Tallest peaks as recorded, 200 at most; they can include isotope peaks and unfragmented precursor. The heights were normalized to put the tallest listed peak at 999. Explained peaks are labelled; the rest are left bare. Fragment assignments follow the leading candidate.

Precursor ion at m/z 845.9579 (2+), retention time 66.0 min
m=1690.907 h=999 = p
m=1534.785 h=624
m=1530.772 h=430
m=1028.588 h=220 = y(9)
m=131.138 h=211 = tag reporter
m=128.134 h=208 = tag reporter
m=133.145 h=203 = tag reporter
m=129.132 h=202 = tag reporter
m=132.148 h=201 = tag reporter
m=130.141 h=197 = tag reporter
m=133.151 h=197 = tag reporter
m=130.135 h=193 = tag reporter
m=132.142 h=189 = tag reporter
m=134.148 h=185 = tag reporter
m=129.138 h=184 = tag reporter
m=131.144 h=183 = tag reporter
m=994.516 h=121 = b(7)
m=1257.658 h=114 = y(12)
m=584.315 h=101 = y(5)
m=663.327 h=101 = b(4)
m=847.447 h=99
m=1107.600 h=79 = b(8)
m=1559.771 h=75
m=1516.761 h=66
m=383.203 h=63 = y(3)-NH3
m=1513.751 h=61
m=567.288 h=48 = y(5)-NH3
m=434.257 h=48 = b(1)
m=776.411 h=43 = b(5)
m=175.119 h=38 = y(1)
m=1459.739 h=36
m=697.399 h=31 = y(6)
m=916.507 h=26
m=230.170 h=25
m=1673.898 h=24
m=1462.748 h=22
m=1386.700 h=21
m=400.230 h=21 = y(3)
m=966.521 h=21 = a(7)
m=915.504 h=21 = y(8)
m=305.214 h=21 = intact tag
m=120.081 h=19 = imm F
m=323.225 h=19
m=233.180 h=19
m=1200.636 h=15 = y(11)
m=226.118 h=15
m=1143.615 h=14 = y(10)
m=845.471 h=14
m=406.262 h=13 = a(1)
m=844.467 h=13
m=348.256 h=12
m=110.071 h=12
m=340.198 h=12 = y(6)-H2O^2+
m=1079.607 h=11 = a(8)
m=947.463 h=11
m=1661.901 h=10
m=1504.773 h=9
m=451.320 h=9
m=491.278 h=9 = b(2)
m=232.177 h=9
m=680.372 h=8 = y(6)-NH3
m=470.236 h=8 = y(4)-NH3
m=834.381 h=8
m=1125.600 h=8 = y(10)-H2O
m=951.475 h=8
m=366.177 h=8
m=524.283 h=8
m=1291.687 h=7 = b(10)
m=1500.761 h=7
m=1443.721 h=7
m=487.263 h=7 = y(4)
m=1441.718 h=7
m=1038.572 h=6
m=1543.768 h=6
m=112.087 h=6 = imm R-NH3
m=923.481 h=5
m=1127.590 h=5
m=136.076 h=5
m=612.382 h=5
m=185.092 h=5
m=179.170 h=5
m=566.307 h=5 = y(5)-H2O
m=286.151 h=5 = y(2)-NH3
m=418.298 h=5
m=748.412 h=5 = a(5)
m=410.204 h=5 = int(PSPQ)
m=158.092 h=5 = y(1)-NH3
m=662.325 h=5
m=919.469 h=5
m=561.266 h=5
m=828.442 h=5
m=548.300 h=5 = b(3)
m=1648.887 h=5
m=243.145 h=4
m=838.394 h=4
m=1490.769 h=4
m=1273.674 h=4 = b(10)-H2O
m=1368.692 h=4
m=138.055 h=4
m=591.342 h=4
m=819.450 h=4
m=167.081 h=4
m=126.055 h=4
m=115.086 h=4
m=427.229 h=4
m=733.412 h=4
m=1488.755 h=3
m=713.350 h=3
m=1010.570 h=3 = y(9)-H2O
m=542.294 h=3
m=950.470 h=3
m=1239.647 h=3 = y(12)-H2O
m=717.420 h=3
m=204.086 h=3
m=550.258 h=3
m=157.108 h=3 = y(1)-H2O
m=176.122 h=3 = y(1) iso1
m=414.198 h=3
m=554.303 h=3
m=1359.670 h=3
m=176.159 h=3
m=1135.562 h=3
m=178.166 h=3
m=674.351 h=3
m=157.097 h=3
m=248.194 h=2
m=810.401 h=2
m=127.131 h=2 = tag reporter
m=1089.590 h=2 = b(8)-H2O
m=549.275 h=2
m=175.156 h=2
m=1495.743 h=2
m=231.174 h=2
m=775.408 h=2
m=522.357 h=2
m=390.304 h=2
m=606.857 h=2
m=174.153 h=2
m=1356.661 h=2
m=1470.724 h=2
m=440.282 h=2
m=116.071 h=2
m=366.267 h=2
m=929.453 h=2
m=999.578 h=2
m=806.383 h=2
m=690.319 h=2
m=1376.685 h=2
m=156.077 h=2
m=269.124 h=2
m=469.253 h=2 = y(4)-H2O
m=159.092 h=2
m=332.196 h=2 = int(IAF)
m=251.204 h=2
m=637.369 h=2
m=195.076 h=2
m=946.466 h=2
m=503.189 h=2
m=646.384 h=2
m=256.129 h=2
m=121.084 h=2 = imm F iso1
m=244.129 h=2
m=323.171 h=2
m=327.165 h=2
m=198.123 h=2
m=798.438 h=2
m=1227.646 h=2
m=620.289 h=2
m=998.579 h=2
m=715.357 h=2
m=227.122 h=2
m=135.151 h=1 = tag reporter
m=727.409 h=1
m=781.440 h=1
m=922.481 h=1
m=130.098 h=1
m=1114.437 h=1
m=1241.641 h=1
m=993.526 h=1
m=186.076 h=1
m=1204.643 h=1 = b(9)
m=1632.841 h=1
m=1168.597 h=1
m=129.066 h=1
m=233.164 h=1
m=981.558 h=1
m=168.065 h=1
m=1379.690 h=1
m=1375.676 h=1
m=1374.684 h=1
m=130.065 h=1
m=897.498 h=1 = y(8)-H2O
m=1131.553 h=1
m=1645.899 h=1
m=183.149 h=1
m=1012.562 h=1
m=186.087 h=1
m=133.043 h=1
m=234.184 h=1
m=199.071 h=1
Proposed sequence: [TMTpro]-EGGDIAFIPSPQR (99%)
Molecular formula: C69[13C]7H120N18[15N]2O23
Bonds covered: 10 of 12
Protein match: Voltage-dependent L-type calcium channel subunit beta-3 (Cacnb3, P54287)
Position in protein: 111-123
Observed mass: 1689.901 Da
Stretches of unproven order: A6-F7, P11-Q12

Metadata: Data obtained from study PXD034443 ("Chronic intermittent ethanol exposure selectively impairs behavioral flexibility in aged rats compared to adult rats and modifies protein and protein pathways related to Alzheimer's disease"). The sample analysed here came from Rattus norvegicus. Experimental condition: material: hippocampus; time: aged (70 weeks old at start); tmt mix: ethanol gavage and water gavage rats; fraction: 21. Digestion of the proteins employed trypsin. For these measurements the instrument was Q Exactive HF.